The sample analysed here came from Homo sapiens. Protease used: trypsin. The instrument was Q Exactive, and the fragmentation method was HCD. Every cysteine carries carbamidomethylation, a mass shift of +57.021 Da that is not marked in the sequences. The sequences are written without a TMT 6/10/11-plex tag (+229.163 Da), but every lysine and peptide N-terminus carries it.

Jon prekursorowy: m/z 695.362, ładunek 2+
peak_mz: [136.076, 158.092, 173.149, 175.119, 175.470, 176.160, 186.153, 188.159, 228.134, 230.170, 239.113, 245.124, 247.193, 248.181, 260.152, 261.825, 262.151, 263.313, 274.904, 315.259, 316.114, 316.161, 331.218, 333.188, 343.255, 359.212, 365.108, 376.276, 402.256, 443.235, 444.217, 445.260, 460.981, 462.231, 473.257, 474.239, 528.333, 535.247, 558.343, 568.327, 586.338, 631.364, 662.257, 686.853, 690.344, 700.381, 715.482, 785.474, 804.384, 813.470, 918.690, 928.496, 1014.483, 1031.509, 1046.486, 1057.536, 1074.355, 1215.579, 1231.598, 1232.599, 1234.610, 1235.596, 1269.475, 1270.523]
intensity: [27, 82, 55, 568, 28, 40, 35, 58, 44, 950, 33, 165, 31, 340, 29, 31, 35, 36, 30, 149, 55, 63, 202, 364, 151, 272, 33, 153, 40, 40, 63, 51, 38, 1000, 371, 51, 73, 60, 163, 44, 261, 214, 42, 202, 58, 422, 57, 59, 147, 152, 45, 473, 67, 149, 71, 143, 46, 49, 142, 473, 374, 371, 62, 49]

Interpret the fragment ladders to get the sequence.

Precursor record: m/z 695.362 | charge 2+ | neutral mass 1388.709 Da.

Start at 19.018 (water plus a proton) and follow the y series from the C-terminus:
y1 175.119: +156.101 = R
y2 262.151: +87.032 = S
y3 333.188: +71.037 = A
y4 462.231: +129.043 = E
y6 690.344: +228.113 = a mass that would fit D + L/I, or E + V, or M + P
y7 804.384: +114.040 = N
y9 1031.509: +227.125 = a mass that would fit A + R, or L/I + N, or Q + V
Gap from the last y ion to MH+: 358.21 = E with the terminal +229.16

From a start of one proton (1.007), the b ions read from the N-terminal end:
b1 359.212: +358.205 = E with the terminal +229.16
b2 473.257: +114.045 = N
b3 586.338: +113.081 = L/I
b4 700.381: +114.043 = N
b5 813.470: +113.089 = L/I
b6 928.496: +115.026 = D
b7 1057.536: +129.040 = E
From the end of the b ladder to the whole peptide (MH+, less water): 314.17 = a gap of unknown composition

Result: ENINIDEASR, 1388.710 Da (calculated). Note that the steps do not separate L from I.

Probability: 0.99
Interpreted peaks: 158.092: y1-NH3 | 175.119: y1 | 228.134: int. NI | 230.170: tag ion | 245.124: y2-NH3 | 262.151: y2 | 316.114: int. DEA | 316.161: y3-NH3 | 331.218: a1 | 333.188: y3 | 359.212: b1 | 444.217: y4-H2O | 445.260: a2 | 462.231: y4 | 473.257: b2 | 558.343: a3 | 568.327: b3-H2O | 586.338: b3 | 686.853: prec-NH3²⁺ | 690.344: y6 | 700.381: b4 | 785.474: a5 | 804.384: y7 | 813.470: b5 | 928.496: b6 | 1014.483: y9-NH3 | 1031.509: y9 | 1057.536: b7